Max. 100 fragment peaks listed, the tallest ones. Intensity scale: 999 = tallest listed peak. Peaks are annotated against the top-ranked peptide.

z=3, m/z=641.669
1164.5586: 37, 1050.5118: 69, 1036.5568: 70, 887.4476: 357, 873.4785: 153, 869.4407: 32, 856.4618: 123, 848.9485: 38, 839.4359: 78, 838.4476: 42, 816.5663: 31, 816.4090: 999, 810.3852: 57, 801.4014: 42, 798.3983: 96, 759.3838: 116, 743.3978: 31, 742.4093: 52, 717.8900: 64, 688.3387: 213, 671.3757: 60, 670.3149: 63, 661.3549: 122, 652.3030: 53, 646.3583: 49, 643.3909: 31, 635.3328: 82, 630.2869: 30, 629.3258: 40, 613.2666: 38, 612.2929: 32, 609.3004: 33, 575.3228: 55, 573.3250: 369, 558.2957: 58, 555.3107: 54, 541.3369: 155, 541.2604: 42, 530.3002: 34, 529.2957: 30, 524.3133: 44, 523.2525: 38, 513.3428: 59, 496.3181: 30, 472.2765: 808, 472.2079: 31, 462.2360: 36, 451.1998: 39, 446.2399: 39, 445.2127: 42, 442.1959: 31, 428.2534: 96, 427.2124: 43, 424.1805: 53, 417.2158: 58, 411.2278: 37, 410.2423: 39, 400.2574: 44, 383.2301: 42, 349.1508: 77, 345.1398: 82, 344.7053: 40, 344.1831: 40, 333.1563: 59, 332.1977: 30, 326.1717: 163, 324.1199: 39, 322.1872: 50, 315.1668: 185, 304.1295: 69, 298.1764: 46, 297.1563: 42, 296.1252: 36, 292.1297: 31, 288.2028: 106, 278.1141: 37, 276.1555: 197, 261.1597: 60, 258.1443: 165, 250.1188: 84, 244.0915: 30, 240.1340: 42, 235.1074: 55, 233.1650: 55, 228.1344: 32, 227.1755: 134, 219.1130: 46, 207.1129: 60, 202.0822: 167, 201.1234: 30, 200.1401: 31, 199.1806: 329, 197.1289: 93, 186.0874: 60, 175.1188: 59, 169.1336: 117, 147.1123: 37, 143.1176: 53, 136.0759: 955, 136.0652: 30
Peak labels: 136.0759 Imm-Y; 147.1123 y1; 169.1336 int. PV-CO; 186.0874 int. AN; 197.1289 int. PV; 199.1806 a2; 200.1401 int. NL-CO; 201.1234 int. LS; 202.0822 int. SN; 207.1129 int. YA-CO; 219.1130 int. FA; 227.1755 b2; 228.1344 int. NL; 233.1650 int. LF-CO; 235.1074 int. YA; 244.0915 int. GAD; 250.1188 int. NY-CO; 258.1443 y2-H2O; 261.1597 int. LF; 276.1555 y2; 278.1141 int. NY; 292.1297 int. YAG; 297.1563 int. LSN-H2O; 298.1764 int. TPV; 315.1668 int. LSN; 326.1717 int. PVE; 332.1977 int. LFA; 333.1563 int. FAN; 345.1398 int. GADT; 349.1508 int. ANY; 400.2574 a4; 410.2423 b4-H2O; 411.2278 b4-NH3; 428.2534 b4; 446.2399 int. NLFA; 462.2360 int. SNLF; 472.2765 y4; 513.3428 a5; 524.3133 b5-NH3; 541.3369 b5; 555.3107 y5-H2O; 573.3250 y5; 609.3004 y12-H2O++; 671.3757 b6-NH3; 688.3387 y6; 742.4093 b7-NH3; 759.3838 y7; 798.3983 y8-H2O; 816.4090 y8; 856.4618 b8-NH3; 869.4407 y9-H2O; 873.4785 b8; 887.4476 y9; 1036.5568 b9; 1050.5118 y10; 1164.5586 y11
Leading candidate: LLSNLFANYAGADTPVEK
Match confidence: firm
Bond coverage: 13 of 17
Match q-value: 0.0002
Observed mass: 1921.985 Da
Order not shown by the fragments: S3-N4, F6-A7, P15-V16

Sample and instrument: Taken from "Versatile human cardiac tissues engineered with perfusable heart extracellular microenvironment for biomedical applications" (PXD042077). Material from Sus scrofa domesticus was analysed. Recorded for this sample: material: decellularized heart extracellular matrix hydrogel. The proteins were cleaved with trypsin. The peptide ions were fragmented by HCD; the mass spectrometer was Q Exactive HF.